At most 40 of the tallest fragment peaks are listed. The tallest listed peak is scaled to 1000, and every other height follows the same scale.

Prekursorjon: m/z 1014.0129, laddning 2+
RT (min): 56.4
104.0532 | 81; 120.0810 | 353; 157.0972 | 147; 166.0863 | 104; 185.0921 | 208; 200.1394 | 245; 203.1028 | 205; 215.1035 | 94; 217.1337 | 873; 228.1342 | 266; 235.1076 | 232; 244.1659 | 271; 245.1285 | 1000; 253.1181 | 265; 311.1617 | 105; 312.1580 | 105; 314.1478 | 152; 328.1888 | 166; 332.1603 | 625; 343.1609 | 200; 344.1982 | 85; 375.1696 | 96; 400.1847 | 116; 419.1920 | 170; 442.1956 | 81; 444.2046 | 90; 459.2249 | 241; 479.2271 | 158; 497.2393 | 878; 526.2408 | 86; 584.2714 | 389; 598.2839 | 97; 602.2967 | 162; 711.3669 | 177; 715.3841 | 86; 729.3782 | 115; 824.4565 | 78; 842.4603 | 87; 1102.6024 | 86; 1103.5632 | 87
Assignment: VGASEATLLNM[+15.9949]LNISPFSF
Confidence: 0.99
Modified residues: oxidation on M11 | Chemical formula: C91H143N21O29S | Calculated mass: 2026.0081 Da | Mass error: +1.5 ppm | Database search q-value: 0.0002 | Cleavage: one end was not made by the enzyme
Annotation:
104.0532 | 81 [imm M]; 120.0810 | 353 [imm F]; 157.0972 | 147 [b2+]; 166.0863 | 104 [y1+]; 185.0921 | 208 [SP internal]; 200.1394 | 245 [a3+]; 203.1028 | 205 [n/a]; 215.1035 | 94 [n/a]; 217.1337 | 873 [PF-CO internal]; 228.1342 | 266 [b3+]; 235.1076 | 232 [y2-H2O+]; 244.1659 | 271 [n/a]; 245.1285 | 1000 [PF internal]; 253.1181 | 265 [y2+]; 311.1617 | 105 [n/a]; 312.1580 | 105 [n/a]; 314.1478 | 152 [SPF-H2O internal]; 328.1888 | 166 [n/a]; 332.1603 | 625 [SPF internal]; 343.1609 | 200 [n/a]; 344.1982 | 85 [n/a]; 375.1696 | 96 [LNM[+15.9949] internal]; 400.1847 | 116 [y3+]; 419.1920 | 170 [SPFS internal]; 442.1956 | 81 [n/a]; 444.2046 | 90 [b5+]; 459.2249 | 241 [n/a]; 479.2271 | 158 [y4-H2O+]; 497.2393 | 878 [y4+]; 526.2408 | 86 [n/a]; 584.2714 | 389 [y5+]; 598.2839 | 97 [b7-H2O+]; 602.2967 | 162 [n/a]; 711.3669 | 177 [b8-H2O+]; 715.3841 | 86 [n/a]; 729.3782 | 115 [b8+]; 824.4565 | 78 [b9-H2O+]; 842.4603 | 87 [b9+]; 1102.6024 | 86 [n/a]; 1103.5632 | 87 [n/a]

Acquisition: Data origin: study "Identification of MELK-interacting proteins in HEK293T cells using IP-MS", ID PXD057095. Species: Homo sapiens. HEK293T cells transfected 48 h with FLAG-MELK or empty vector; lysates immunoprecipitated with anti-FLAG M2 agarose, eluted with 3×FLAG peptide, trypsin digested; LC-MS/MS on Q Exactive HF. Experimental condition: strain: HEK293T; material: cell lysate; extract: anti-FLAG immunoprecipitate, 3×FLAG peptide eluate; time: 48 h after transfection. Protein digestion was performed with trypsin. The peptide ions were fragmented by HCD; the mass spectrometer was Q Exactive HF.